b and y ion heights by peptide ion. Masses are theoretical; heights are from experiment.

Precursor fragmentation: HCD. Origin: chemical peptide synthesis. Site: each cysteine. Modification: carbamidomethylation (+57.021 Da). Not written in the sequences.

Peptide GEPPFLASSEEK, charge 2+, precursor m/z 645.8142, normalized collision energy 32
Mz=147.113; i=4; label=y1
Mz=187.071; i=4; label=b2
Mz=276.155; i=6; label=y2
Mz=504.256; i=14; label=y9++
Mz=552.782; i=100; label=y10++
Mz=579.262; i=3; label=y5
Mz=650.299; i=6; label=y6
Mz=763.383; i=6; label=y7
Mz=910.452; i=5; label=y8
Mz=1007.504; i=13; label=y9
Mz=1104.557; i=5; label=y10

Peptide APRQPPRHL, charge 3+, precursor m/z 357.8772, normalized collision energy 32
Mz=132.102; i=26; label=y1
Mz=169.097; i=3; label=b2
Mz=213.135; i=19; label=y3++
Mz=227.132; i=14; label=b4++
Mz=261.661; i=4; label=y4++
Mz=269.161; i=27; label=y2
Mz=275.658; i=6; label=b5++
Mz=310.187; i=7; label=y5++
Mz=324.185; i=2; label=b6++
Mz=325.198; i=39; label=b3
Mz=402.235; i=97; label=b7++
Mz=425.262; i=38; label=y3
Mz=452.267; i=10; label=y7++
Mz=453.257; i=58; label=b4
Mz=470.765; i=26; label=b8++
Mz=500.794; i=100; label=y8++
Mz=522.315; i=79; label=y4
Mz=550.310; i=2; label=b5
Mz=619.367; i=40; label=y5
Mz=647.362; i=5; label=b6
Mz=747.426; i=11; label=y6
Mz=803.464; i=14; label=b7

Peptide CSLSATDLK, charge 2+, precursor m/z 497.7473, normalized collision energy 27
Mz=147.113; i=11; label=y1
Mz=248.070; i=46; label=b2
Mz=260.197; i=40; label=y2
Mz=361.154; i=18; label=b3
Mz=374.216; i=2; label=y7++
Mz=375.224; i=6; label=y3
Mz=448.186; i=5; label=b4
Mz=476.271; i=16; label=y4
Mz=547.309; i=27; label=y5
Mz=634.341; i=100; label=y6
Mz=735.298; i=7; label=b7
Mz=747.425; i=85; label=y7
Mz=834.457; i=30; label=y8

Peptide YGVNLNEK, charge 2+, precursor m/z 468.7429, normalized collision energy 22
Mz=147.113; i=6; label=y1
Mz=221.092; i=61; label=b2
Mz=276.155; i=4; label=y2
Mz=320.160; i=18; label=b3
Mz=358.701; i=14; label=y6++
Mz=387.211; i=1; label=y7++
Mz=390.198; i=19; label=y3
Mz=434.203; i=7; label=b4
Mz=503.282; i=20; label=y4
Mz=547.287; i=4; label=b5
Mz=617.325; i=88; label=y5
Mz=716.394; i=55; label=y6
Mz=773.415; i=100; label=y7
Mz=790.373; i=2; label=b7

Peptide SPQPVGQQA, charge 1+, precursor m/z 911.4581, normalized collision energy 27
Mz=218.114; i=3; label=y2
Mz=313.151; i=4; label=b3
Mz=346.172; i=2; label=y3
Mz=403.194; i=3; label=y4
Mz=410.203; i=3; label=b4
Mz=509.272; i=23; label=b5
Mz=566.293; i=7; label=b6
Mz=599.315; i=100; label=y6
Mz=694.352; i=17; label=b7
Mz=727.373; i=14; label=y7
Mz=822.410; i=17; label=b8
Mz=824.426; i=5; label=y8

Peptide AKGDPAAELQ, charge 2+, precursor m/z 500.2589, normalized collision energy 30
Mz=147.076; i=100; label=y1
Mz=200.139; i=5; label=b2
Mz=260.160; i=32; label=y2
Mz=270.642; i=1; label=b6++
Mz=306.161; i=3; label=b7++
Mz=370.682; i=6; label=b8++
Mz=372.188; i=16; label=b4
Mz=389.203; i=2; label=y3
Mz=460.240; i=2; label=y4
Mz=469.241; i=2; label=b5
Mz=540.278; i=12; label=b6
Mz=611.315; i=18; label=b7
Mz=628.330; i=6; label=y6
Mz=740.357; i=53; label=b8
Mz=853.441; i=36; label=b9